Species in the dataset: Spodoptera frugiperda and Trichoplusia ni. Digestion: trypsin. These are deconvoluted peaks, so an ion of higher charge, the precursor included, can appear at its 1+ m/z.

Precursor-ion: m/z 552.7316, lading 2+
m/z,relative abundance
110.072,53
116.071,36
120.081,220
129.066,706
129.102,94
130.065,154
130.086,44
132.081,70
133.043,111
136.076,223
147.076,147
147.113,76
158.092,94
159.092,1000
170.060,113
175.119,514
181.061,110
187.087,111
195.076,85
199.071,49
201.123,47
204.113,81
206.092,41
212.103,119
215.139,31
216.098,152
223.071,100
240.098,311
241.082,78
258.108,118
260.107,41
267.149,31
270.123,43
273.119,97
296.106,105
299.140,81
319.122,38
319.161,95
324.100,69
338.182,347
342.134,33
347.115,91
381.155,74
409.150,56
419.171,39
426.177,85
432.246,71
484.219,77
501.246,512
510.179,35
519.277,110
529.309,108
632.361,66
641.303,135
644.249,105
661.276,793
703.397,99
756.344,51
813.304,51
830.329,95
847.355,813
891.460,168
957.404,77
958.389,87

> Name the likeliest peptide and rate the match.
EQWC(cam)YYR
Match probability: 99%

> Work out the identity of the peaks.
immonium C(cam) 133.043; immonium Y 136.076; y1-NH3 158.092; immonium W 159.092; y1 175.119; b2-H2O 240.098; b2-NH3 241.082; b2 258.108; internal C(cam)Y-CO 296.106; internal WC(cam)-CO 319.122; internal C(cam)Y 324.100; y2 338.182; internal WC(cam) 347.115; b3-H2O 426.177; y3-NH3 484.219; y3 501.246; internal WC(cam)Y 510.179; y4-NH3 644.249; y4 661.276; y5-NH3 830.329; y5 847.355; y6-NH3 958.389

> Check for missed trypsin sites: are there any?
No missed sites.